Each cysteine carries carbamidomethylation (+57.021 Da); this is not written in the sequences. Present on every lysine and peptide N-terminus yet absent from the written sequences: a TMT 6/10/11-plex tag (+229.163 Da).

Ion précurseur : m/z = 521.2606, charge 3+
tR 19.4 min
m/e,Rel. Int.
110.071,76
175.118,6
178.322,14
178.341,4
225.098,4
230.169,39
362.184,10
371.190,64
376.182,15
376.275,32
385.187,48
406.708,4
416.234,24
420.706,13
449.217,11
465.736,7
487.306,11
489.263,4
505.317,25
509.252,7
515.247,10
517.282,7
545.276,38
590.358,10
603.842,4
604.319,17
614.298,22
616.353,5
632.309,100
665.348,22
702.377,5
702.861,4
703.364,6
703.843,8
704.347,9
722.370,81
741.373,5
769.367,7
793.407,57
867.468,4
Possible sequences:
* ADESHAGCEK, confident
Modifications: only the fixed ones
Backbone bonds with an ion: 8 of 9
Source protein: Albumin (ALB, P02769)
Location: 79-88
Measured neutral mass: 1560.760 Da
Residues whose order the peaks leave open: A1-D2
Peak assignments:
imm(H): 110.071
int SH: 225.098
cleaved tag: 230.169
b5-18^2: 376.182
y1: 376.275
b5^2: 385.187
b2: 416.234
b6^2: 420.706
b7^2: 449.217
y6^2: 465.736
y2-18: 487.306
y2: 505.317
y7^2: 509.252
a3: 517.282
b3: 545.276
b4-18: 614.298
b4: 632.309
y3: 665.348
y4: 722.370
a5: 741.373
b5: 769.367
y5: 793.407

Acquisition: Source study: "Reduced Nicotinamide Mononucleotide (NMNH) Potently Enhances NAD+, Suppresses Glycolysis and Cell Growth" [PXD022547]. The sample derives from Homo sapiens. The sample: material: cultured cells. The digesting enzyme was trypsin. Recorded with HCD fragmentation (instrument: Orbitrap Fusion Lumos).